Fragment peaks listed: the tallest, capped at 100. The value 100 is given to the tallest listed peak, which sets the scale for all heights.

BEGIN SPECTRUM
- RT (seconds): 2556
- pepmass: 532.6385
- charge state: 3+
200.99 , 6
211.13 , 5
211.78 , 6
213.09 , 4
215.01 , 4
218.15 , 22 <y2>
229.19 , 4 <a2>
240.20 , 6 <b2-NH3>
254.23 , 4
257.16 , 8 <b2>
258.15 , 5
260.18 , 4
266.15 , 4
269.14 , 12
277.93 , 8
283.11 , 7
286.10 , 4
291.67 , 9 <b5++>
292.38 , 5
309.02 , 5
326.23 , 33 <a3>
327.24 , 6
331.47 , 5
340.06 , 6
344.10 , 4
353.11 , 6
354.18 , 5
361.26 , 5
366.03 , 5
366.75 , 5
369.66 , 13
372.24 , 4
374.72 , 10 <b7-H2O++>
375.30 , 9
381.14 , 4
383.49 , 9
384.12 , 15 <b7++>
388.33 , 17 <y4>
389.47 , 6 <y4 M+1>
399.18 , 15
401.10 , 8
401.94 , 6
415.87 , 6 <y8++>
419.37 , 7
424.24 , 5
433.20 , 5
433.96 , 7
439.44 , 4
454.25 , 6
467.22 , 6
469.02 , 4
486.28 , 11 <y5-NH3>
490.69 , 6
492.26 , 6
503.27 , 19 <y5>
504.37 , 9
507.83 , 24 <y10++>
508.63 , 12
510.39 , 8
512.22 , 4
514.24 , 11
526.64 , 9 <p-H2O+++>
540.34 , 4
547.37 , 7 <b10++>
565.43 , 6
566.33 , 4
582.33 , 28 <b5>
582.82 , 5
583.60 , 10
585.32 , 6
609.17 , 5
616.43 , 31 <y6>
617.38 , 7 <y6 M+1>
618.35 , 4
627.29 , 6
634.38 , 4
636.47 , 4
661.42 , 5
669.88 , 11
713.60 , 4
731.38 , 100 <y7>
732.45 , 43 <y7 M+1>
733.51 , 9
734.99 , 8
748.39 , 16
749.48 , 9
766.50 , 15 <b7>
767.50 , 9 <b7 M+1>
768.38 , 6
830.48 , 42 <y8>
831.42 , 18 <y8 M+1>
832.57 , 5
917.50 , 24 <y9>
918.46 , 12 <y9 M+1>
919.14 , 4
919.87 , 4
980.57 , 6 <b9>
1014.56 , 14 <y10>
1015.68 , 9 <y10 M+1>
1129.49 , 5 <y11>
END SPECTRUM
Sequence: KKPIDPSVDLDGIAK (99%)
Modifications: none
Calculated monoisotopic mass: 1594.8930 Da
Bond coverage: 10 of 14
Order not fixed by the main ion series: P3-I4, G12-I13, A14-K15

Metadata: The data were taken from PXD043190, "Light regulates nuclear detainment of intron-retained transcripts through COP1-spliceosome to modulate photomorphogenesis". The sample derives from Arabidopsis thaliana. Experimental condition: genotype: DCS6 overexpression (YFP tag); treatment: immunoprecipitation bait DCS6 (YFP tag). Cleavage enzyme: trypsin. Run on Orbitrap Fusion, fragmented with HCD. Fragment masses are of low resolution, good to about 0.5 m/z.